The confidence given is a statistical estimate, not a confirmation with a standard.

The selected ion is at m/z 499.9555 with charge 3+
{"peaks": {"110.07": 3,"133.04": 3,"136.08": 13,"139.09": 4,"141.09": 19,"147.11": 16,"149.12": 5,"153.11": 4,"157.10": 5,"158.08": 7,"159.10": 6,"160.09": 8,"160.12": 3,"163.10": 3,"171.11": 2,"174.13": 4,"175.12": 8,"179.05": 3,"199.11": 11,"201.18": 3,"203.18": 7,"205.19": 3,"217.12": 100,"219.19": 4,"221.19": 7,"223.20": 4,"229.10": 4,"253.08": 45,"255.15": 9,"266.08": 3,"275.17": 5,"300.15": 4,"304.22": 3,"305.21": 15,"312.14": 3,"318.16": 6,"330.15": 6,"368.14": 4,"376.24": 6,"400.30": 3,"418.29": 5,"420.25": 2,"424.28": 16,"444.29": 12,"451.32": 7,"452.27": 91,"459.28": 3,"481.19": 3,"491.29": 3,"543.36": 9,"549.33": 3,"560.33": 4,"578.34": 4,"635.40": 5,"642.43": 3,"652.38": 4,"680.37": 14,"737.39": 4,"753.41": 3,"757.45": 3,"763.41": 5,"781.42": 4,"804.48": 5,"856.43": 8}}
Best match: [iTRAQ8plex]-ATTYDVVGVIR - fairly confident, 90%
Modified residues: an iTRAQ 8-plex tag on the N-terminus
Elemental formula: C60[13C]7H112N17[15N]O20
Theoretical neutral mass: 1496.8505 Da
Intensity explained: 12%
Bonds covered: 7 of 10
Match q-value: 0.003
Source protein: Aminopeptidase NAALADL1 (C7M84_003070, A0A423TP75)
Organism: Penaeus vannamei
Neutral mass: 1496.845 Da
Fragment annotation:
ion	m/z
Y immonium	136.08
y1	175.12
b1	376.24
y4	444.29
b2-H2O	459.28
y5	543.36
b3-H2O	560.33
b3	578.34
y6	642.43
y7	757.45
b5	856.43

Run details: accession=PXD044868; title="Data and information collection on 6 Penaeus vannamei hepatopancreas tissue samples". The analysed material came from Penaeus vannamei. Proteins were cut into peptides with trypsin. MS used: Q Exactive HF.